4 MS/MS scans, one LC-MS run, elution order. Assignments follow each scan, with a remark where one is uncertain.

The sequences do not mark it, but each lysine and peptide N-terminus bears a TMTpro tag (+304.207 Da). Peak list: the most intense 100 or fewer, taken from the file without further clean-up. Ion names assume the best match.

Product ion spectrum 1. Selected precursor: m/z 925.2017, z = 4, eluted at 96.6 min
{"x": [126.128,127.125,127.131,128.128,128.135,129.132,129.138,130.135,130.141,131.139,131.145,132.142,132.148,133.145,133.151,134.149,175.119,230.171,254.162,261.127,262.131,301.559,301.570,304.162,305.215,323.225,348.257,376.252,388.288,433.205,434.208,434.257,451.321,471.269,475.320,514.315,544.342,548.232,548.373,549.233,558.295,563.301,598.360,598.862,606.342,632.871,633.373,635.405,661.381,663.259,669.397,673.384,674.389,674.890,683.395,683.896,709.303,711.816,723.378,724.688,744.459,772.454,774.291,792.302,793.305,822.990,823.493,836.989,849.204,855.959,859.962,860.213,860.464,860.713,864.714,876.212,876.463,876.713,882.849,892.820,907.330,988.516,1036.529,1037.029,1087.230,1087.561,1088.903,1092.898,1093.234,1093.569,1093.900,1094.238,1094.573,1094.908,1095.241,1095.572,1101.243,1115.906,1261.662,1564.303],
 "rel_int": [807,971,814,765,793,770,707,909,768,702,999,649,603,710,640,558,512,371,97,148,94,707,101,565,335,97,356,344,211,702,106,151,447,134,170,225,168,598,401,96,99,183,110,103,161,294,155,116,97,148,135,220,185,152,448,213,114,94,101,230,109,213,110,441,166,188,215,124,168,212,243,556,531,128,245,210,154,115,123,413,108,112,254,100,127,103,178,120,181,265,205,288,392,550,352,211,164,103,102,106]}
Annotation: 131.15 reporter ion, 127.13 reporter ion, 130.14 reporter ion, 127.13 reporter ion, 126.13 reporter ion, 128.14 reporter ion, 129.13 reporter ion, 130.14 reporter ion, 128.13 reporter ion, 133.15 reporter ion, 129.14 reporter ion, 131.14 reporter ion, 433.21 y3, 132.14 reporter ion, 133.15 reporter ion, 132.15 reporter ion, 548.23 y4, 304.16 y2, 134.15 reporter ion, 175.12 y1, 792.30 y6, 348.26 a1, 376.25 b1, 305.22 whole tag, 514.32 b7-98(2+), 673.38 b4-98, 772.45 b5-98, 674.39 b4-98 M+1, 563.30 b7(2+), 475.32 b2, 544.34 b3-98, 793.31 y6 M+1, 663.26 y5, 598.36 b9-98(2+), 774.29 y6-18, 907.33 y7, 434.21 y3 M+1, 598.86 b9-98(2+) M+1, 549.23 y4 M+1
Likeliest peptide: AVS(ph)EVVRPAST(ph)PPIM(ox)ASAIKDEDDEER as its M+1 isotope (75%) or AVS(ph)EVVRPAS(ph)TPPIM(ox)ASAIKDEDDEER as its M+1 isotope (20%) or AVS(ph)EVVRPASTPPIM(ox)AS(ph)AIKDEDDEER as its M+1 isotope (5%)

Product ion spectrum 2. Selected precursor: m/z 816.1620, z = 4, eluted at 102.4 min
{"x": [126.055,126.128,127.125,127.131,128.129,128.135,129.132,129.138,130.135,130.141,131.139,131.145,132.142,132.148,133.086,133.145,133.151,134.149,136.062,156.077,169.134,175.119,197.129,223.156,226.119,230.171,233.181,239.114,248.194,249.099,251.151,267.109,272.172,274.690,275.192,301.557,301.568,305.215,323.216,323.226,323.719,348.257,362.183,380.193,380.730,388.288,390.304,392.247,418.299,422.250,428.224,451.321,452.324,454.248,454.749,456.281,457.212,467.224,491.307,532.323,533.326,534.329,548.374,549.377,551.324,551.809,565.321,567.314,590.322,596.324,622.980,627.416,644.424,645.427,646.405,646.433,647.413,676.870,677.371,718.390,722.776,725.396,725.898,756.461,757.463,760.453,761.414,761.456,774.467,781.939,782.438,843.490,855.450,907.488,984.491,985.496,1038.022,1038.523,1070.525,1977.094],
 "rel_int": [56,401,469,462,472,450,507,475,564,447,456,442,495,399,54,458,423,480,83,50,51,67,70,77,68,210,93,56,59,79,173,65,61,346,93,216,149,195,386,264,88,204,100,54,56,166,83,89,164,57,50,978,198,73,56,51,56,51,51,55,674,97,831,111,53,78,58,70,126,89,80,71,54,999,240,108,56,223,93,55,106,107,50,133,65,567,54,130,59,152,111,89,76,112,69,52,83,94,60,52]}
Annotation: 645.43 y3, 451.32 y1, 548.37 y2, 533.33 b2, 760.45 b4, 130.14 reporter ion, 129.13 reporter ion, 132.14 reporter ion, 134.15 reporter ion, 129.14 reporter ion, 128.13 reporter ion, 127.13 reporter ion, 127.13 reporter ion, 133.15 reporter ion, 131.14 reporter ion, 128.14 reporter ion, 130.14 reporter ion, 131.15 reporter ion, 133.15 reporter ion, 126.13 reporter ion, 132.15 reporter ion, 323.22 y3(2+), 274.69 y2(2+), 646.41 b3, 452.32 y1 M+1, 305.22 whole tag, 251.15 int. HL, 418.30 b1, 756.46 y4-18, 761.46 b4 M+1, 907.49 b5, 549.38 y2 M+1, 646.43 y3 M+1, 362.18 int. HLE-18, 534.33 b2 M+1, 275.19 y2(2+) M+1, 843.49 b5-64, 323.72 y3(2+) M+1, 390.30 a1, 249.10 int. HE-18, 223.16 int. HL-28, 627.42 y3-18, 226.12 int. PQ, 267.11 int. HE, 757.46 y4-18 M+1, 774.47 y4, 647.41 b3 M+1, 239.11 int. HE-28, 718.39 int. PQHLEL, 380.19 int. HLE
Likeliest peptide: LDLNM(ox)LS(ph)DSENPQHLELHEPPK as its M+1 isotope (50%) or LDLNM(ox)LSDS(ph)ENPQHLELHEPPK as its M+1 isotope (40%) or LDLNM(ox)LS(ph)DSEN(deam)PQHLELHEPPK (5%)

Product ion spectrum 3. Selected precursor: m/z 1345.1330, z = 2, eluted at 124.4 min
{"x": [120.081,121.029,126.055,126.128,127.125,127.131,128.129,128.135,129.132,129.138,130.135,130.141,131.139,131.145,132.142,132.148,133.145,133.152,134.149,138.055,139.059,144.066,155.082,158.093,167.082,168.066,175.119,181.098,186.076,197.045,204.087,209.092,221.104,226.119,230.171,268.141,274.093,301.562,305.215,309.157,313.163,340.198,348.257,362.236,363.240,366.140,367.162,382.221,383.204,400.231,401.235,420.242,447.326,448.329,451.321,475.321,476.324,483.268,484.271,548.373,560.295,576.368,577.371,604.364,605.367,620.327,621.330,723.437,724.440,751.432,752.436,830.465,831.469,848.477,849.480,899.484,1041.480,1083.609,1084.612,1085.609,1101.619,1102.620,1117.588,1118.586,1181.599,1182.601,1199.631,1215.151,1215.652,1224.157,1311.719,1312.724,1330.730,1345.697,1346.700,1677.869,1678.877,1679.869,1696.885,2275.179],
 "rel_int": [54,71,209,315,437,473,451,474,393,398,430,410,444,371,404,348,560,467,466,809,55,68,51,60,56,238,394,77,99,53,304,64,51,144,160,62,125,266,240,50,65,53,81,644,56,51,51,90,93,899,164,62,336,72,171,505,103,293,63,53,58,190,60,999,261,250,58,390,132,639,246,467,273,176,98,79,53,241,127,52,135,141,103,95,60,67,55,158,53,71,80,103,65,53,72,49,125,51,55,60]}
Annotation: 604.36 b3, 400.23 y3, 362.24 b1, 751.43 b4, 133.15 reporter ion, 475.32 b2, 128.14 reporter ion, 127.13 reporter ion, 133.15 reporter ion, 134.15 reporter ion, 128.13 reporter ion, 131.14 reporter ion, 127.13 reporter ion, 130.14 reporter ion, 130.14 reporter ion, 132.14 reporter ion, 129.14 reporter ion, 175.12 y1, 129.13 reporter ion, 723.44 a4, 131.15 reporter ion, 132.15 reporter ion, 447.33 a2, 126.13 reporter ion, 483.27 y4-98, 605.37 b3 M+1, 620.33 y5-98, 752.44 b4 M+1, 305.22 whole tag, 576.37 a3, 401.24 y3 M+1, 226.12 int. PQ, 724.44 a4 M+1, 476.32 b2 M+1, 1117.59 b8-64, 1118.59 b8-64 M+1, 383.20 y3-17, 382.22 y3-18, 1346.70 b10-64 M+1, 448.33 a2 M+1, 484.27 y4-98 M+1, 158.09 y1-17, 577.37 a3 M+1, 621.33 y5-98 M+1, 363.24 b1 M+1, 120.08 immonium F, 1345.70 b10-64
Likeliest peptide: GIEFPM(ox)ADLDALS(ph)PIHT(ph)PQR as its M+1 isotope (99%)
Theoretical neutral mass: 2687.2392 Da
Intensity explained: 69%
Residues whose order the peaks leave open: P5-T17, P18-Q19

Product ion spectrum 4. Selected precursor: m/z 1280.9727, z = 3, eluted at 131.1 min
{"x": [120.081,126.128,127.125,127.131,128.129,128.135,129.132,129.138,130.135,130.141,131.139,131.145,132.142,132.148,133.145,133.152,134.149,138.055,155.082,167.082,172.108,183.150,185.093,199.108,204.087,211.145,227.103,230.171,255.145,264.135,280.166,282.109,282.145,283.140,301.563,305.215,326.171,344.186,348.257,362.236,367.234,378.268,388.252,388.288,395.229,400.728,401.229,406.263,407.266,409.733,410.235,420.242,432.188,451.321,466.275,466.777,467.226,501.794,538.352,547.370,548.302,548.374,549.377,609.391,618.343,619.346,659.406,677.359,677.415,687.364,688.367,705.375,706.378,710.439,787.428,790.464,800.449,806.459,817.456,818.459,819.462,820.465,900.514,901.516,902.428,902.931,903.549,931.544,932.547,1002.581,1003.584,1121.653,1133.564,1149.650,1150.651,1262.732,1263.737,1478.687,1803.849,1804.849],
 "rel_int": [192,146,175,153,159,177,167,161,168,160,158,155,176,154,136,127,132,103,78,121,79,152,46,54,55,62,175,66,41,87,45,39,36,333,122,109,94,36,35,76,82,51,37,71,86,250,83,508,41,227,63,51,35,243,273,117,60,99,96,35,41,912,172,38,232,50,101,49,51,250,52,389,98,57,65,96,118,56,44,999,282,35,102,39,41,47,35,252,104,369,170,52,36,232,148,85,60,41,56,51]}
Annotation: 818.46 b5, 548.37 y2, 406.26 b1, 705.38 b4, 1002.58 b7, 283.14 int. PGQ, 819.46 b5 M+1, 931.54 b6, 687.36 b4-18, 451.32 y1, 618.34 b3, 1149.65 b8, 120.08 immonium F, 128.14 reporter ion, 132.14 reporter ion, 127.13 reporter ion, 227.10 int. PE, 549.38 y2 M+1, 1003.58 b7 M+1, 130.14 reporter ion, 129.13 reporter ion, 129.14 reporter ion, 130.14 reporter ion, 128.13 reporter ion, 131.14 reporter ion, 131.15 reporter ion, 132.15 reporter ion, 127.13 reporter ion, 183.15 int. IP-28, 1150.65 b8 M+1, 126.13 reporter ion, 133.15 reporter ion, 134.15 reporter ion, 133.15 reporter ion, 167.08 int. PS-18, 800.45 b5-18, 305.22 whole tag, 932.55 b6 M+1, 659.41 y3-18, 706.38 b4 M+1, 790.46 a5, 326.17 int. PEV, 264.14 int. PSP-18, 395.23 int. PSPI, 1262.73 b9, 155.08 int. PG, 211.15 int. IP, 467.23 int. PGQPS, 1263.74 b9 M+1, 1803.85 y13-98, 806.46 y4, 199.11 int. PE-28, 688.37 b4-18 M+1, 1121.65 a8, 677.42 y3, 378.27 a1, 1804.85 y13-98 M+1, 619.35 b3 M+1, 902.93 y13-98(2+) M+1, 185.09 int. PS, 1478.69 y10-98, 407.27 b1 M+1, 902.43 y13-98(2+), 1133.56 y7-98, 282.15 int. PSP, 820.47 b5 M+2, 903.55 a6
Likeliest peptide: TPDSLIAFIPGQPSPIPEVSEES(ph)EEEEPK as its M+1 isotope (80%) or TPDSLIAFIPGQPSPIPEVS(ph)EESEEEEPK as its M+1 isotope (15%)

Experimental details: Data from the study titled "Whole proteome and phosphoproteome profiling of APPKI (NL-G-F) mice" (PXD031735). organism=Mus musculus. Experimental condition: material: brain. enzyme=trypsin. Measured on Q Exactive HF (HCD).